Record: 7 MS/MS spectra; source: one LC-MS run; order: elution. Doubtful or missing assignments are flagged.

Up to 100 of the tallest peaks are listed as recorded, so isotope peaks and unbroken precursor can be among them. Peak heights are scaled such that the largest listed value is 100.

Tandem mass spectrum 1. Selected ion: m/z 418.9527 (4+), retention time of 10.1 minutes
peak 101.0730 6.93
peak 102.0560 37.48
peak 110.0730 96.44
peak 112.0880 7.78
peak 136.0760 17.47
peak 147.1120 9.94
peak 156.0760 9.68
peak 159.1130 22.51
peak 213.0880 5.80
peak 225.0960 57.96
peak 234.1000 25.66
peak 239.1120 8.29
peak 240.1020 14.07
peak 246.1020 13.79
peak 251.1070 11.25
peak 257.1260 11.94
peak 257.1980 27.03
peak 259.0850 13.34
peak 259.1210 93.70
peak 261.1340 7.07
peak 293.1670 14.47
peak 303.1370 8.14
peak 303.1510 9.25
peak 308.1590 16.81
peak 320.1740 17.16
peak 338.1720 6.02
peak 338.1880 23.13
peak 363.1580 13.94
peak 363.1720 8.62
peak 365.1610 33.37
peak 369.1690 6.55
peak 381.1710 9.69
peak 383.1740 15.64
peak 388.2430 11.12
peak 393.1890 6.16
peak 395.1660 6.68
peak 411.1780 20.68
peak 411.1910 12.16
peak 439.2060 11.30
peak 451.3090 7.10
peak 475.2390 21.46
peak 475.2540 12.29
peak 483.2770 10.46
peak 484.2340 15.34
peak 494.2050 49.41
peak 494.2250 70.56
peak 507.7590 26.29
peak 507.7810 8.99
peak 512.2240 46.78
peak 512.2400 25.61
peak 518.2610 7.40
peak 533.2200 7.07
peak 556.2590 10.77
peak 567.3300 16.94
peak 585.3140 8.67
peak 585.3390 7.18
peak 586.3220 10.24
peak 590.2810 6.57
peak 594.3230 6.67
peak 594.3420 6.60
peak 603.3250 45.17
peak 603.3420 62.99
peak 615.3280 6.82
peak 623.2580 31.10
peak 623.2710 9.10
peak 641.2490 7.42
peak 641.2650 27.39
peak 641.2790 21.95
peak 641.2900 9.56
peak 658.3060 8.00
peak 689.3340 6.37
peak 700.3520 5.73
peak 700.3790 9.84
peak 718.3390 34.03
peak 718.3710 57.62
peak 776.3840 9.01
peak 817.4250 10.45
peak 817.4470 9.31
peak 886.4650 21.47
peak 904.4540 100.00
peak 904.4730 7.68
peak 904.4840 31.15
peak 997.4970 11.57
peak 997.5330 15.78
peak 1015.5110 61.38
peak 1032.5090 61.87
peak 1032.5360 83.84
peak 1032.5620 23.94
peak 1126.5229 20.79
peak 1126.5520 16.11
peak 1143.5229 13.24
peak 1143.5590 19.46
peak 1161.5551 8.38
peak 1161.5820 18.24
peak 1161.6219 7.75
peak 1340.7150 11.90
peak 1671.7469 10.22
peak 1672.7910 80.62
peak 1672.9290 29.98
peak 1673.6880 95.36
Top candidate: HSWTEQSVDYRHK
Estimated probability: 99%
Chemical formula: C73H105N23O23
Source protein: Cytokine receptor common subunit gamma (IL2RG, P31785)
Species: Homo sapiens
Annotation: y1 at 147.11, y4 at 603.34, y5 at 718.37, y6 at 817.43, y7 at 904.47, y8 at 1032.51, y9 at 1161.56, b2 at 225.10, b3 at 411.18, b4 at 512.22, b5 at 641.27, y4-H2O at 585.31, y4-NH3 at 586.32, y5-H2O at 700.35, y7-H2O at 886.47, y8-NH3 at 1015.51, y8-H2O 2+ at 507.76, y9-H2O at 1143.56, b4-H2O at 494.21, b5-H2O at 623.26, a3 at 383.17, a4 at 484.23, parent at 1672.79, Imm-Q at 101.07, Imm-E at 102.06, Imm-H at 110.07, Imm-R-NH3 at 112.09, Imm-Y at 136.08

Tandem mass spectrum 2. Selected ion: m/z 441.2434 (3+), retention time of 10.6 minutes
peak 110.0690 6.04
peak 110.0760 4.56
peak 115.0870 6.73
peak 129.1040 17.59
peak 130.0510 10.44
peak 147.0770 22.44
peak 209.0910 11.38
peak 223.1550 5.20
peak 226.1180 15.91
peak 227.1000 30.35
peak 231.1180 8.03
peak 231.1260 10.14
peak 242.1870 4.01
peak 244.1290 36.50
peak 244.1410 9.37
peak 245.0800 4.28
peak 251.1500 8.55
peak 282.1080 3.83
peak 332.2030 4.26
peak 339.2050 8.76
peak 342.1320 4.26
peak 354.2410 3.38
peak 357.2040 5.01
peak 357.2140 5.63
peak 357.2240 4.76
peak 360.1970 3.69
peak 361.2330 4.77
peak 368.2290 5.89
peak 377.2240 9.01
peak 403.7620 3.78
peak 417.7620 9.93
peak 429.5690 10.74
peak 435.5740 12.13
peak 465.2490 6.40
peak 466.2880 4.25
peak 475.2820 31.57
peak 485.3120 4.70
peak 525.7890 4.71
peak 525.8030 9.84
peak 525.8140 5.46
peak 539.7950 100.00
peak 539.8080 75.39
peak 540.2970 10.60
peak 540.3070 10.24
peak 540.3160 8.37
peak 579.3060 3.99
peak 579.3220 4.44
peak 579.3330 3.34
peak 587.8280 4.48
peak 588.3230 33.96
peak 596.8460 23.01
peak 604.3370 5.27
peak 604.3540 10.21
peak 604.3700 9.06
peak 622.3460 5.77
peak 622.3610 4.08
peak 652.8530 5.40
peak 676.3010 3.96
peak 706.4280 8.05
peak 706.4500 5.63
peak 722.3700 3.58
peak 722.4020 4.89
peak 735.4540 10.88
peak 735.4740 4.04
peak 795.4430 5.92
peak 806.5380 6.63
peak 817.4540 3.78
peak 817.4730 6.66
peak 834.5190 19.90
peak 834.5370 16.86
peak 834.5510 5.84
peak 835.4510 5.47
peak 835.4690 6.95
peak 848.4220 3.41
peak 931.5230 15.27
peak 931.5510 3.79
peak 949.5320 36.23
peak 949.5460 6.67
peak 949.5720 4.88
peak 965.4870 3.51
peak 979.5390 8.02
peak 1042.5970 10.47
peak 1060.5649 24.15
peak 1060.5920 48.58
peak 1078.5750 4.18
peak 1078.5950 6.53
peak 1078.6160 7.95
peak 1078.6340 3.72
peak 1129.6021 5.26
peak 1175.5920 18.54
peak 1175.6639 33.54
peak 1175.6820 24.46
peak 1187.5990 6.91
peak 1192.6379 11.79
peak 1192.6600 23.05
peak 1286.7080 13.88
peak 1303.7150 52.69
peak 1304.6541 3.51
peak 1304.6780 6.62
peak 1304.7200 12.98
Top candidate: DKLKHLVDEPQ
Estimated probability: 95%
Chemical formula: C58H96N16O19
Source protein: Albumin (ALB, P02769)
Species: Bos taurus
Annotation: y1 at 147.08, y8 at 965.49, y9 3+ at 360.20, b2 at 244.13, b3 at 357.21, b4 at 485.31, b5 at 622.36, b6 at 735.45, b6 2+ at 368.23, b7 at 834.52, b7 2+ at 417.76, b8 at 949.55, b8 2+ at 475.28, b9 at 1078.60, b9 2+ at 539.80, b10 at 1175.66, b10 2+ at 588.32, y1-NH3 at 130.05, b2-H2O at 226.12, b2-NH3 at 227.10, b3-H2O at 339.21, b5-H2O at 604.35, b7-NH3 at 817.47, b8-H2O at 931.52, b9-H2O at 1060.59, b10-H2O 2+ at 579.32, parent-NH3 3+ at 435.57, int HL-CO at 223.16, int KL at 242.19, int DE at 245.08, int HL at 251.15, int DEP at 342.13, int HLVD at 465.25, Imm-H at 110.07, b9 2+ 13C at 540.30

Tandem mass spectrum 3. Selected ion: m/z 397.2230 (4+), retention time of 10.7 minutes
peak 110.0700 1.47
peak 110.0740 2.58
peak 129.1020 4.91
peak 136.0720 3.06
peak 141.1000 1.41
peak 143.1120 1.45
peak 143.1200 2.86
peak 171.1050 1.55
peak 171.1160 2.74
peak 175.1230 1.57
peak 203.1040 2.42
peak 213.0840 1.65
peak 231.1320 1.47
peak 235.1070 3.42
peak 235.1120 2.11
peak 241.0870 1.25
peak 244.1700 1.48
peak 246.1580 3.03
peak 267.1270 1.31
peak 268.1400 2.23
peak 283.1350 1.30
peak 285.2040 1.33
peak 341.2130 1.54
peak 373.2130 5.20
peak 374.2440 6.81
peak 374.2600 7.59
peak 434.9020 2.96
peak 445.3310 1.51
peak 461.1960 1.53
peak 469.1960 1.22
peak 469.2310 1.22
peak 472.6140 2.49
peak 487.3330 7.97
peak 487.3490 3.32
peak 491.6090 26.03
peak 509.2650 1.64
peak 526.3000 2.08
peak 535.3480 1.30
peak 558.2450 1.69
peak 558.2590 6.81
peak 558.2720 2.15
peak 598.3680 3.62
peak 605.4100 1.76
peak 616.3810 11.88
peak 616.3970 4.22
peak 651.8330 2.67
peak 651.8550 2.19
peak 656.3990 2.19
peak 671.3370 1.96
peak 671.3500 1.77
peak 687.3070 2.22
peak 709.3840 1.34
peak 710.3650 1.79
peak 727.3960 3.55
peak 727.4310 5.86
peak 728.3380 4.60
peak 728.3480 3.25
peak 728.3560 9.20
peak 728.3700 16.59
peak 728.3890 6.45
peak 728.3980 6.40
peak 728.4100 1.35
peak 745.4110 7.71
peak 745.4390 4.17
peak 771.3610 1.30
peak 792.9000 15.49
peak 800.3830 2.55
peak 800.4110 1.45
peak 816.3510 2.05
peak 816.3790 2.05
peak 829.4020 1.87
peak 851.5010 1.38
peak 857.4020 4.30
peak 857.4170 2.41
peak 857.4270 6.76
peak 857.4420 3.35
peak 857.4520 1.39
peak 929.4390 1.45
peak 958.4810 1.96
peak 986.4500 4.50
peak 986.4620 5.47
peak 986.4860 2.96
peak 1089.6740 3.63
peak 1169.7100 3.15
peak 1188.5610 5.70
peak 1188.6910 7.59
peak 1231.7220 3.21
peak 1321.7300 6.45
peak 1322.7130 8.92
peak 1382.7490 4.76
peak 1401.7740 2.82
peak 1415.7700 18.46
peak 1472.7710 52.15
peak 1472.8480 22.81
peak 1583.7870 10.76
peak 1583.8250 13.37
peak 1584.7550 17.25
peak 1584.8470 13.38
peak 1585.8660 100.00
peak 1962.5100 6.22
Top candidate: LGLARGASDEEIKRA
Estimated probability: 95%
Chemical formula: C66H116N22O23
Source protein: DnaJ homolog subfamily B member 1 (DNAJB1, P25685)
Species: Homo sapiens
Annotation: y2 at 246.16, y3 at 374.24, y4 at 487.33, y4 2+ at 244.17, y5 at 616.38, y6 at 745.41, y6 2+ at 373.21, y12 2+ at 651.83, y12 3+ at 434.90, y13 at 1415.77, y14 at 1472.77, y14 3+ at 491.61, b2 at 171.12, y5-H2O at 598.37, y6-H2O at 727.40, y6-NH3 at 728.40, y8-H2O at 929.44, y14-NH3 2+ at 728.39, b8-NH3 at 709.38, b13-H2O at 1322.71, a2 at 143.12, parent at 1585.87

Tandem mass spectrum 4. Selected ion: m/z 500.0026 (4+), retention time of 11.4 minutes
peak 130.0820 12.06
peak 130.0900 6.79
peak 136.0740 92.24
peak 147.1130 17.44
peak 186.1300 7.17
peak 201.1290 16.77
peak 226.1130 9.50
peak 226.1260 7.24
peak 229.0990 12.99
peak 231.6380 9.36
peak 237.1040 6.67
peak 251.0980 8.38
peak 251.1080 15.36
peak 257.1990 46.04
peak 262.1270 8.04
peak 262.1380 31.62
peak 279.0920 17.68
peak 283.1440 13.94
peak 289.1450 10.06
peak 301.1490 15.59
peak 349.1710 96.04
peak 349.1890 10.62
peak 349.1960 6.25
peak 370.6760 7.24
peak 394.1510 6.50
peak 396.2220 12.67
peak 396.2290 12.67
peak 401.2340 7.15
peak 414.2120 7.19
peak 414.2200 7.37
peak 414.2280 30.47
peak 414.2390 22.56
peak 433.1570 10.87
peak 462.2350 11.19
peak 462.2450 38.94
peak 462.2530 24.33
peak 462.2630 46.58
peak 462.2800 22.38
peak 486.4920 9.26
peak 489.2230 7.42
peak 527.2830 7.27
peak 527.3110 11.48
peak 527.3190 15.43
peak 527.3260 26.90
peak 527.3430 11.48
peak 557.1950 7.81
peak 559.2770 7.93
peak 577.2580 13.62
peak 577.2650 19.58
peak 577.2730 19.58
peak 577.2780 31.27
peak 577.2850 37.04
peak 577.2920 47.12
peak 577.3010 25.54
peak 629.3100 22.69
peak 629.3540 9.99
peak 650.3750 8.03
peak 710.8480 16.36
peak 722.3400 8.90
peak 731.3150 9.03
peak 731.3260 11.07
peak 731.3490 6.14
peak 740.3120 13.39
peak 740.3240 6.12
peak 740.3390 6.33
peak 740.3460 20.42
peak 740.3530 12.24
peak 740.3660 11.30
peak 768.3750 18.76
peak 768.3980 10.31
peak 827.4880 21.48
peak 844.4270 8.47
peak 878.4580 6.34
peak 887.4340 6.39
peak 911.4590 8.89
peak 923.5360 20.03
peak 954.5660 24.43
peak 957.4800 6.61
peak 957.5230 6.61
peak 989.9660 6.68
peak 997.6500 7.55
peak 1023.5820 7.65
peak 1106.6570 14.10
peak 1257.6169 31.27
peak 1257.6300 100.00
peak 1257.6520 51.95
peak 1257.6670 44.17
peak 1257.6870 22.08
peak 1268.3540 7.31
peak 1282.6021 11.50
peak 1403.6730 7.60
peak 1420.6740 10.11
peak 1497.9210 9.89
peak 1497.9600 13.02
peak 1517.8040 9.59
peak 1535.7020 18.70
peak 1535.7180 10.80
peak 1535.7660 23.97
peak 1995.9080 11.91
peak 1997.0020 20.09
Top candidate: DGKLIKNNASTDYDLSDK
Estimated probability: 99%
Chemical formula: C84H137N23O33
Source protein: Large ribosomal subunit protein uL3 (RPL3, P39023)
Species: Homo sapiens
Annotation: y1 at 147.11, y2 at 262.14, y3 at 349.17, y4 at 462.25, y4 2+ at 231.64, y5 at 577.29, y5 2+ at 289.15, y6 at 740.35, y6 2+ at 370.68, b3 at 301.15, b4 at 414.24, b5 at 527.32, b9 at 954.57, b12 at 1257.65, b12 2+ at 629.31, b13 at 1420.67, b13 2+ at 710.85, b14 at 1535.72, b14 2+ at 768.38, y1-NH3 at 130.09, y5-H2O at 559.28, y6-H2O at 722.34, b3-H2O at 283.14, b4-H2O at 396.22, b10-H2O at 1023.58, b13-NH3 at 1403.67, parent at 1997.00, Imm-Y at 136.07

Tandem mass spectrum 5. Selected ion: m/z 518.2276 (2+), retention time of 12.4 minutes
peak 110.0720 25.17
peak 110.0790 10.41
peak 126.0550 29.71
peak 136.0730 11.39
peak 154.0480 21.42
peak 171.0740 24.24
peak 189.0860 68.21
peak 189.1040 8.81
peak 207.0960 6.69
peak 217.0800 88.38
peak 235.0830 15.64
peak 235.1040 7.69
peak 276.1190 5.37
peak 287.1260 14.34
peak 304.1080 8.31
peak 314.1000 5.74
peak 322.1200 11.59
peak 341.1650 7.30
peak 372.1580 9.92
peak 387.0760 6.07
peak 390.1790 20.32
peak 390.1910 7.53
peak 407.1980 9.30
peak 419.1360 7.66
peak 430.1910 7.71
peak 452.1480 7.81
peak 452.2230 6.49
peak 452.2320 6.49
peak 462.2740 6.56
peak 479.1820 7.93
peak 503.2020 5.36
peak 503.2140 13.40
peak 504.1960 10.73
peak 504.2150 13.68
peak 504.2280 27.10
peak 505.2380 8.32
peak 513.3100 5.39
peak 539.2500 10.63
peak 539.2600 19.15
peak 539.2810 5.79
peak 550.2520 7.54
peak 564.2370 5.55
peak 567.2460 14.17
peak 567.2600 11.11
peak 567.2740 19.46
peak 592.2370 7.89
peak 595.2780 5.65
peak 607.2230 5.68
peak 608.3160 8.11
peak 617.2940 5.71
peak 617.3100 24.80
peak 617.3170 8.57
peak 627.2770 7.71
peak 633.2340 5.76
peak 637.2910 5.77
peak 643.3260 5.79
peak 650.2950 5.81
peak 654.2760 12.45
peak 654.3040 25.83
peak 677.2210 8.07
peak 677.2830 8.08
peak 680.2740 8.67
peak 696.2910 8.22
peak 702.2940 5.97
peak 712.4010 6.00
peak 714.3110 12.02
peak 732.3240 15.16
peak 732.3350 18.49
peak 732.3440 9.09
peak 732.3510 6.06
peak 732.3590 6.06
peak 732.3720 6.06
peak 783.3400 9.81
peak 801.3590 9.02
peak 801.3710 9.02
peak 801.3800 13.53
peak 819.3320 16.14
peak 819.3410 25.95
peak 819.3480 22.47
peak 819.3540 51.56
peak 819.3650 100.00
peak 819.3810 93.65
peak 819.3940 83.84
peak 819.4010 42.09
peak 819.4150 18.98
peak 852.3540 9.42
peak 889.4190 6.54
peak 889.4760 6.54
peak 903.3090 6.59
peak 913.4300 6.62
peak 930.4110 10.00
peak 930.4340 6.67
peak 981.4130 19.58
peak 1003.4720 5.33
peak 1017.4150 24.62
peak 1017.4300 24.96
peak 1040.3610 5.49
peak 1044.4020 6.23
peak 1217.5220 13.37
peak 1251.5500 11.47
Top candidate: SESDLNHSF
Estimated probability: 95%
Chemical formula: C43H62N12O18
Source protein: Ubiquitin-conjugating enzyme E2 J1 (UBE2J1, Q9Y385)
Species: Homo sapiens
Annotation: y3 at 390.18, y4 at 504.22, y5 at 617.31, y6 at 732.34, y7 at 819.37, b2 at 217.08, b3 at 304.11, b4 at 419.14, b7 at 783.34, y2-H2O at 235.10, y3-H2O at 372.16, y6-H2O at 714.31, y7-H2O at 801.36, y8-H2O at 930.41, b8-H2O at 852.35, a2 at 189.09, a3 at 276.12, int SDLN at 430.19, int LNHS at 452.22, Imm-H at 110.07

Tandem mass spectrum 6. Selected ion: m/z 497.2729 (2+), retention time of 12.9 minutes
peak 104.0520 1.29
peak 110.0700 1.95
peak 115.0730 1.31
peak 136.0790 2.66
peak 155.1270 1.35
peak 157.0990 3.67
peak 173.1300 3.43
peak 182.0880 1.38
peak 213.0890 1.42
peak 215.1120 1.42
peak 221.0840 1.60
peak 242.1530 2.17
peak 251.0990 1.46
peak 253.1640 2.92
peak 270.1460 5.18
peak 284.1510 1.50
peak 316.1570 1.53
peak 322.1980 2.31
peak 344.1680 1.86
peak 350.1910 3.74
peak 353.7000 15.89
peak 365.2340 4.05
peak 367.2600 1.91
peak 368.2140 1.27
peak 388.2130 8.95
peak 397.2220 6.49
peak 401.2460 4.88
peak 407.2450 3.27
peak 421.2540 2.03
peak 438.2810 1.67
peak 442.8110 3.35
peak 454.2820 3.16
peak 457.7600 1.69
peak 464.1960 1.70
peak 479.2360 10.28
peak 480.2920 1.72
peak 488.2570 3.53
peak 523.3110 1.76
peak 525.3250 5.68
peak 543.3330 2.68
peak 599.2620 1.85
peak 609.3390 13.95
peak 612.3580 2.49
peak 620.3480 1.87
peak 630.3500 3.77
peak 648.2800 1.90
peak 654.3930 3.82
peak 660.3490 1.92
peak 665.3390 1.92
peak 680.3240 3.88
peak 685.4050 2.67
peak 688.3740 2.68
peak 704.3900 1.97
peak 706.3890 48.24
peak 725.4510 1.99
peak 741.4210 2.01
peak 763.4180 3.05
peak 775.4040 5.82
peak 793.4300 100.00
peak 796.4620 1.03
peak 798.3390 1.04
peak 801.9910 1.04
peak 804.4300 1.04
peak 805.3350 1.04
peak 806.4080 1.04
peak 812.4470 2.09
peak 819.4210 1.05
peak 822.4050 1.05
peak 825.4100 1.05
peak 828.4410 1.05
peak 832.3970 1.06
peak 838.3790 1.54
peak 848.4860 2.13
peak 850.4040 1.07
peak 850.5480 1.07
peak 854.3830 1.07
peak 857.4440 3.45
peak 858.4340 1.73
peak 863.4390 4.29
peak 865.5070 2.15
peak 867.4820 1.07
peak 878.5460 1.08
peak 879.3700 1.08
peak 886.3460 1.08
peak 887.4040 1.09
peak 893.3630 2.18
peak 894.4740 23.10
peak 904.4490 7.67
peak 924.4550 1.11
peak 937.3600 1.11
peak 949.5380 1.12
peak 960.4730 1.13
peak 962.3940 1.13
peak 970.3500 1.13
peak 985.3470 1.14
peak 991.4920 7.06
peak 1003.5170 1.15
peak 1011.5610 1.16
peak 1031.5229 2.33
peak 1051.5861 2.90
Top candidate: VTSPIRASY
Estimated probability: 95%
Chemical formula: C44H72N12O14
Source protein: Microfibril-associated glycoprotein 3 (MFAP3, P55082)
Species: Homo sapiens
Annotation: y1 at 182.09, y5 at 609.34, y6 at 706.39, y6 2+ at 353.70, y7 at 793.43, y7 2+ at 397.22, y8 at 894.47, b6 at 654.39, b7 at 725.45, b8 at 812.45, y2-H2O at 251.10, y4-NH3 at 479.24, y6-H2O at 688.37, y7-H2O at 775.40, y7-H2O 2+ at 388.21, b3-H2O at 270.15, b5-H2O at 480.29, a2 at 173.13, parent-H2O 2+ at 488.26, int PIRA at 438.28, int SPIR at 454.28, int PIRAS at 525.33, Imm-Y at 136.08

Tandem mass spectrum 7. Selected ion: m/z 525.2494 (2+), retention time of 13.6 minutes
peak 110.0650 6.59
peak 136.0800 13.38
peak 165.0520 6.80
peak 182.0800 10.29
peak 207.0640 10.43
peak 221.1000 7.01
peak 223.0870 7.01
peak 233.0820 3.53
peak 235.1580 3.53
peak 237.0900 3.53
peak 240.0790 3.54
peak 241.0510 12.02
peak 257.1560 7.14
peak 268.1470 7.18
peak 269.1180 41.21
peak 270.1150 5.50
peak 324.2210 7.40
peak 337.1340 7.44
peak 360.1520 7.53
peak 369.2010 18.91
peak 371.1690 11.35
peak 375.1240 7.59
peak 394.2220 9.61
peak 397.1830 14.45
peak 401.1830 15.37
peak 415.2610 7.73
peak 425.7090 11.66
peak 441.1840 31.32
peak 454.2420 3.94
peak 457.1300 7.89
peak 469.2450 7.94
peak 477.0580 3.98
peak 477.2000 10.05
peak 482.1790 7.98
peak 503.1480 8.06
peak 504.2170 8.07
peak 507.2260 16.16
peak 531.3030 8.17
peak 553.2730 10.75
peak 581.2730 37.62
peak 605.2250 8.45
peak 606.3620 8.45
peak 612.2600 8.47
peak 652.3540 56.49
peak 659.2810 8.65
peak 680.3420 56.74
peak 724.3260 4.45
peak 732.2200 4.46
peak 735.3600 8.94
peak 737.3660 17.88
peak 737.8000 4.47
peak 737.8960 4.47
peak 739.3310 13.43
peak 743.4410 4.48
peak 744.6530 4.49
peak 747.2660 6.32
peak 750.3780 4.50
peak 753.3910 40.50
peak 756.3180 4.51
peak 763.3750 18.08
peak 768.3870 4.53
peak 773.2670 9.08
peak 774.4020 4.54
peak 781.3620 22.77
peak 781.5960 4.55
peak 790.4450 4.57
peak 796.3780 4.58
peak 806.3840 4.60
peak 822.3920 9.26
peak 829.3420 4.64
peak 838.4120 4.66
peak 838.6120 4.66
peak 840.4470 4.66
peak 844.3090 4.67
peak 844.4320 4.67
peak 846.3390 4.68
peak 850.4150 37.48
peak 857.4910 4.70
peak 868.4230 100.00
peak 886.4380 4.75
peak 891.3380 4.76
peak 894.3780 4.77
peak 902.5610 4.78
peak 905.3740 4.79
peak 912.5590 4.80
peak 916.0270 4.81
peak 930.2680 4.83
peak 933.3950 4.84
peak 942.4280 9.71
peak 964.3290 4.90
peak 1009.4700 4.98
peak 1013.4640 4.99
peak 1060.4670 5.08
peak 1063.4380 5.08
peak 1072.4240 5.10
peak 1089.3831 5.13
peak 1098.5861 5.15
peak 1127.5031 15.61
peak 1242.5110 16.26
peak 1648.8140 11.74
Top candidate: [-17.0265]-QERPSVTSY
Estimated probability: 65%
Alternative assignments: anything else (35%)
Annotation: y1 at 182.08, y2 at 269.12, y4 at 469.25, b3 at 397.18, b5 at 581.27, b6 at 680.34, b7 at 781.36, b8 at 868.42, b4-NH3 at 477.20, b7-H2O at 763.38, b8-H2O at 850.42, b8-H2O 2+ at 425.71, a3 at 369.20, a5 at 553.27, a6 at 652.35, a7 at 753.39

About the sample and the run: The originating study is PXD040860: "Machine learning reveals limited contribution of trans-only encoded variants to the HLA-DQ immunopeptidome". Organism(s): Homo sapiens. Conditions of this sample: run type: fraction series; strain: IHW09063; material: HLA-homozygous B lymphoblastoid cells; medium: RPMI with 15% fetal bovine serum and sodium pyruvate; extract: HLA-DQ-bound peptides (SPVL3 antibody affinity eluate); fraction: RP-HPLC fraction 17. The samples were not digested with a protease. MS/MS acquired on TripleTOF 5600.